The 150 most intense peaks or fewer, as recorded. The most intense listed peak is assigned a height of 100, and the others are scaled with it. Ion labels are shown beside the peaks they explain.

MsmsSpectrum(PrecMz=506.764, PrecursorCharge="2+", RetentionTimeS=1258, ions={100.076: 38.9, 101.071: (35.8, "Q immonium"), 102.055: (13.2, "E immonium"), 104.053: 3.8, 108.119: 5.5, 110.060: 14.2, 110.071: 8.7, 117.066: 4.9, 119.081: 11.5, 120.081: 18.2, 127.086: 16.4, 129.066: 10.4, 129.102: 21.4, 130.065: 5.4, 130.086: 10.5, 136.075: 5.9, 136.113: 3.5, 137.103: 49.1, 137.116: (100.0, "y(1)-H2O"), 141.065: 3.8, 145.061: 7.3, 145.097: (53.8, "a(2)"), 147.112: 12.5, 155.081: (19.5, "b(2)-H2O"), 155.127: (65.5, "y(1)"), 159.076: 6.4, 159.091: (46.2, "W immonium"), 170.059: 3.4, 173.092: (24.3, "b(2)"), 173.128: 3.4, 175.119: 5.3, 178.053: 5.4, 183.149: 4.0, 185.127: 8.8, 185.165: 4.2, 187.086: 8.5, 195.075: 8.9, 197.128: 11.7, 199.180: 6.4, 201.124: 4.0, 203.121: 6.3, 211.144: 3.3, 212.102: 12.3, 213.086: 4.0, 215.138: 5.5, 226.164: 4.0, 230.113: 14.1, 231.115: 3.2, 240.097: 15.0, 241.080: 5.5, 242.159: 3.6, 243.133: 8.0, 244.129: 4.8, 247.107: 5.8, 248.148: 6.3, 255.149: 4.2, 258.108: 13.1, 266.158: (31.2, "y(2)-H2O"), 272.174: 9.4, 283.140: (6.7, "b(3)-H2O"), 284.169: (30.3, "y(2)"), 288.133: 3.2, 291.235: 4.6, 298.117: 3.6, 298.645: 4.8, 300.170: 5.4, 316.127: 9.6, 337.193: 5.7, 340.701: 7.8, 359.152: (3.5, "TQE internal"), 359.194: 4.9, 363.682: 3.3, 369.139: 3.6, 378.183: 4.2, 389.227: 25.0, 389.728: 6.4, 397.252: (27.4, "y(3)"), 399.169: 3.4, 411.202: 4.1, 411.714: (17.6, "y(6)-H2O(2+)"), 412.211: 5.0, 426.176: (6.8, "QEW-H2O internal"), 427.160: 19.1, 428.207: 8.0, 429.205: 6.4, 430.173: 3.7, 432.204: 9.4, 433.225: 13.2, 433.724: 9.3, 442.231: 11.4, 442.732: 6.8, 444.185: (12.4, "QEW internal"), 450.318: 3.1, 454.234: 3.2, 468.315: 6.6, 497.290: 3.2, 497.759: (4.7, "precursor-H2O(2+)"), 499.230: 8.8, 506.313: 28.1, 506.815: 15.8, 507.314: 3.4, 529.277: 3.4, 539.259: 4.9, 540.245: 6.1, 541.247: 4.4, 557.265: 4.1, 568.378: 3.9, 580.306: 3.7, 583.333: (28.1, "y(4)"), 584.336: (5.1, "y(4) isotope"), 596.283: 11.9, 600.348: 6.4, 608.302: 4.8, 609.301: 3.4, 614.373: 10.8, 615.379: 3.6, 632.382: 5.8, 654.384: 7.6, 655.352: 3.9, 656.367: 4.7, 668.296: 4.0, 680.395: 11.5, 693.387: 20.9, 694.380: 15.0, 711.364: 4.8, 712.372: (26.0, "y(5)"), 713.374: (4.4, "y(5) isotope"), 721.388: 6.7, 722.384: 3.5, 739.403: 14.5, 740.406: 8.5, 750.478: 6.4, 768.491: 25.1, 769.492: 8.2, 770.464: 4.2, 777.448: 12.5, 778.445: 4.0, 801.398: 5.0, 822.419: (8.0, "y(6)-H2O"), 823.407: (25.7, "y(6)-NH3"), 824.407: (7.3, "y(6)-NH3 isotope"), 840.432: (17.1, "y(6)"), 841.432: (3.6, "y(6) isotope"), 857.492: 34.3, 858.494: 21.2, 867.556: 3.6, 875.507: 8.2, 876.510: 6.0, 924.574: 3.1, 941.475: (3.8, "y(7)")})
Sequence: ATQEWLEK(+8)
Assignment confidence: 0.99
Formula: C39[13C]6H69N9[15N]2O15
Theoretical neutral mass: 1011.5117 Da
Protein: Nuclear mitotic apparatus protein 1 (NUMA1, Q14980)
Protein's organism: Homo sapiens
Precursor neutral mass: 1011.513 Da

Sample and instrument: Sample from Homo sapiens. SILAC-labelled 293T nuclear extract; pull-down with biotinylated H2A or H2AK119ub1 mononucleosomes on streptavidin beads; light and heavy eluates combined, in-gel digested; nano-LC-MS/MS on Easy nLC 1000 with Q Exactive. Recorded for this sample: strain: HEK293T; material: nuclear extract pull-down; extract: mononucleosome pull-down, in-gel digest; bait: H2AK119ub1 mononucleosome and unmodified H2A mononucleosome mixed. Proteins were digested with trypsin. Acquired on Q Exactive with HCD.